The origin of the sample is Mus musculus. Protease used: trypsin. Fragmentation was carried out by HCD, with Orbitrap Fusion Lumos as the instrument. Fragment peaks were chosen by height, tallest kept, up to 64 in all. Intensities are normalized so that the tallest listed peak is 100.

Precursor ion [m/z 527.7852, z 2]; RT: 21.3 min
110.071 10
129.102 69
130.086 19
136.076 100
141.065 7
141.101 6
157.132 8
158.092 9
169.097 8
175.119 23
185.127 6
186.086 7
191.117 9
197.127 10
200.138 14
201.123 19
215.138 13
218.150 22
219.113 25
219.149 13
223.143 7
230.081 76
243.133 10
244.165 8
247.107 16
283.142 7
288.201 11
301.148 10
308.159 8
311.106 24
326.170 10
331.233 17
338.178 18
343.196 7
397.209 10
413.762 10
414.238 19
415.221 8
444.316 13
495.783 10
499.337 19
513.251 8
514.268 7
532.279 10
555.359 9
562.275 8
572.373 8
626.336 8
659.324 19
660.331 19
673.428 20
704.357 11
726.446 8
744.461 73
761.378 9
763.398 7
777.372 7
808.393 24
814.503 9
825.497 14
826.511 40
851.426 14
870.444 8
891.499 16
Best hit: YM(+15.99)ATQLLAK - 0.99
Formula: C47H79N11O14S
Monoisotopic mass: 1053.5529 Da
Explained intensity: 46%
Bonds covered: 7 of 8
From protein: [F-actin]-monooxygenase MICAL3 (Mical3, Q8CJ19)
Protein positions: 724-732
Residues the ladder does not order: A8-K9
Fragment annotation:
* 129.10 = y1-H2O
* 130.09 = y1-NH3
* 136.08 = imm Y
* 200.14 = y2-H2O
* 201.12 = y2-NH3
* 218.15 = y2
* 247.11 = b2-CH4SO
* 283.14 = internal ATQ-H2O
* 301.15 = internal ATQ
* 311.11 = b2
* 331.23 = y3
* 343.20 = internal TQL
* 444.32 = y4
* 495.78 = p-CH4SO++
* 572.37 = y5
* 660.33 = b6-CH4SO
* 673.43 = y6
* 726.45 = y7-H2O
* 744.46 = y7
* 891.50 = y8